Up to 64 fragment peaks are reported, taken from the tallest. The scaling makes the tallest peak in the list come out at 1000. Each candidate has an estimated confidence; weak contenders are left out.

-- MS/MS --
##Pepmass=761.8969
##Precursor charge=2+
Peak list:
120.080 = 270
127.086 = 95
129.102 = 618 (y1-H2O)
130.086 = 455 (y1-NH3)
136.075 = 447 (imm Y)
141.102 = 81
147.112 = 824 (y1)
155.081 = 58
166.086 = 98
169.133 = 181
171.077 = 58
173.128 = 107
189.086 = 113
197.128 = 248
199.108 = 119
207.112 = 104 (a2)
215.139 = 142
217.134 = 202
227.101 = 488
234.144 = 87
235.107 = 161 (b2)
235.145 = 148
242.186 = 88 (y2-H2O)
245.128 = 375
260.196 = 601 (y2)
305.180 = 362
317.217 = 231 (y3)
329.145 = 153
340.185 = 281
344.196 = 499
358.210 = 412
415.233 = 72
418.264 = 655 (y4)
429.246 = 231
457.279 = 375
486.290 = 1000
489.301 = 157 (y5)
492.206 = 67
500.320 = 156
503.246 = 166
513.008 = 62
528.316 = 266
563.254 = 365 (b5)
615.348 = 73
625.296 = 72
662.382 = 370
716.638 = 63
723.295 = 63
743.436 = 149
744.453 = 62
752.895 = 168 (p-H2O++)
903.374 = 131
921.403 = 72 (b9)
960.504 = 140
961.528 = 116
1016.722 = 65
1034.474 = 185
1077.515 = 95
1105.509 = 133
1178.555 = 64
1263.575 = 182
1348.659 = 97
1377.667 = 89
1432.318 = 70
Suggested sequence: YAGRDP[+15.9949]SASIATGIK
Confidence: medium
Measured neutral mass: 1521.779 Da

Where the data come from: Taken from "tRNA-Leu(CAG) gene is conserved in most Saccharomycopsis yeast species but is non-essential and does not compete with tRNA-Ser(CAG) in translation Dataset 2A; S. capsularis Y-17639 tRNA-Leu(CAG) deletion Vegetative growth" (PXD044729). The sample analysed here came from Saccharomycopsis capsularis. Sample details: strain: NRRL Y-17639; genotype: tRNA-Leu(CAG) deletion; material: cells; medium: YPD agar; time: 3 days vegetative growth. The protease used was trypsin. Instrument: Q Exactive. Fragments with a clear isotope pattern were recalculated as singly charged ions.